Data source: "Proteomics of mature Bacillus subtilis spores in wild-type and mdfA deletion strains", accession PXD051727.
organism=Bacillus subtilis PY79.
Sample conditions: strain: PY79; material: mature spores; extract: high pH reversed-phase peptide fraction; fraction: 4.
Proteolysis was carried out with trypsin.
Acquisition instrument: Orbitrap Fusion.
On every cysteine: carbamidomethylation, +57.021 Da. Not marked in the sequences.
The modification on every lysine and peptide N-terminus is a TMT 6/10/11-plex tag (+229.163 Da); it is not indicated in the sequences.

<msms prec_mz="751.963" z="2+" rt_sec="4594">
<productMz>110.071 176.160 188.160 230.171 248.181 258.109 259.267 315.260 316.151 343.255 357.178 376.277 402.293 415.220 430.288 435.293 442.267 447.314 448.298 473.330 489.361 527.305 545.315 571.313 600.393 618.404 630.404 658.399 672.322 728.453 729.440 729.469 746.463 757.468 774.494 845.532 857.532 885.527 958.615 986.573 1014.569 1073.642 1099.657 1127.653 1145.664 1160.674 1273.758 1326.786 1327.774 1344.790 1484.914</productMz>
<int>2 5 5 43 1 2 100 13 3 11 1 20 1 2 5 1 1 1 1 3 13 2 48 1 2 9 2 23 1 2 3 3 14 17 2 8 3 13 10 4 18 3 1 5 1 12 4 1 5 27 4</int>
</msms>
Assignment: ISDLVQEIK
Assignment confidence: confident
Mods: only the fixed ones; Formula: C62[13C]8H121N13[15N]2O20; Bonds covered: 8 of 8; From protein: Arginine-binding extracellular protein ArtP (artP, P54535); Residues: 169-177; Neutral mass: 1501.911 Da; Stretches of unproven order: none
Identified fragments: 230.171: intact tag; 258.109: internal QE; 315.260: a1; 316.151: internal SDL; 343.255: b1; 357.178: internal VQE; 376.277: y1; 402.293: a2; 415.220: internal SDLV; 430.288: b2; 489.361: y2; 527.305: b3-18; 545.315: b3; 600.393: y3-18; 618.404: y3; 630.404: a4; 658.399: b4; 728.453: y4-18; 729.440: y4-17; 729.469: a5; 746.463: y4; 757.468: b5; 845.532: y5; 857.532: a6; 885.527: b6; 958.615: y6; 986.573: a7; 1014.569: b7; 1073.642: y7; 1099.657: a8; 1127.653: b8; 1160.674: y8